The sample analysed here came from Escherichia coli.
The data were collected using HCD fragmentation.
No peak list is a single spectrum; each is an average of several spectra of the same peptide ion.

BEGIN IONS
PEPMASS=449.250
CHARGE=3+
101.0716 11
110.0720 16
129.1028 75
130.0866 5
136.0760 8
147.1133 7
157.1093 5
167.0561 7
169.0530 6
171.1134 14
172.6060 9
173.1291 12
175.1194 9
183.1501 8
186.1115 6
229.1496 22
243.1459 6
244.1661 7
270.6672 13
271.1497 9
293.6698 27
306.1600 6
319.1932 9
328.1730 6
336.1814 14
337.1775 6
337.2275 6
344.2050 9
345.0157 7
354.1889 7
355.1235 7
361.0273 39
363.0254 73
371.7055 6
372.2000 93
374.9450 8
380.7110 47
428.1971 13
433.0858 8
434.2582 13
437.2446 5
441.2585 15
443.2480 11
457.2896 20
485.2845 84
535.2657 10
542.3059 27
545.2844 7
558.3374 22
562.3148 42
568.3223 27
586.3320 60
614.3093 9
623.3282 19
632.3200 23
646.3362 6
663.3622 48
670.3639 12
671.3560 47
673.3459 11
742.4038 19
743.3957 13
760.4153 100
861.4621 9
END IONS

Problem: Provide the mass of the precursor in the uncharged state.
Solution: 1344.728 Da = 3 × (m/z − 1.00728).

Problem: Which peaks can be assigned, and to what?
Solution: 147.1133 = y1 +K, 434.2582 = y3 +MR, 562.3148 = y4 +Q, 663.3622 = y5 +T, 760.4153 = y6 +P, 380.7110 = y6^2, 861.4621 = y7 +T, 271.1497 = b2 +RN, 372.2000 = b3 +T, 485.2845 = b4 +L, 243.1459 = b4^2, 586.3320 = b5 +T, 293.6698 = b5^2, 129.1028 = y1-H2O, 130.0866 = y1-NH3, 545.2844 = y4-NH3, 646.3362 = y5-NH3, 742.4038 = y6-H2O, 743.3957 = y6-NH3, 371.7055 = y6-H2O^2, 354.1889 = b3-H2O, 568.3223 = b5-H2O, 344.2050 = a3, 457.2896 = a4, 558.3374 = a5, 443.2480 = precursor-H2O^3, 614.3093 = int(PTQMR), 101.0716 = imm Q

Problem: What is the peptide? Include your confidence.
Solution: RNTLTPTQMRK
Confidence in the match: confident

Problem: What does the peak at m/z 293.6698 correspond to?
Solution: m/z 293.6698 represents b5^2, namely the first 5 residues (RNTLT), charge 2+.

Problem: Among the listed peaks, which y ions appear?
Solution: y1, y3, y4, y5, y6 and y7.

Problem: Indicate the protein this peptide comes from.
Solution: GTPase Der (der, P0A6P5), residues 468 to 478.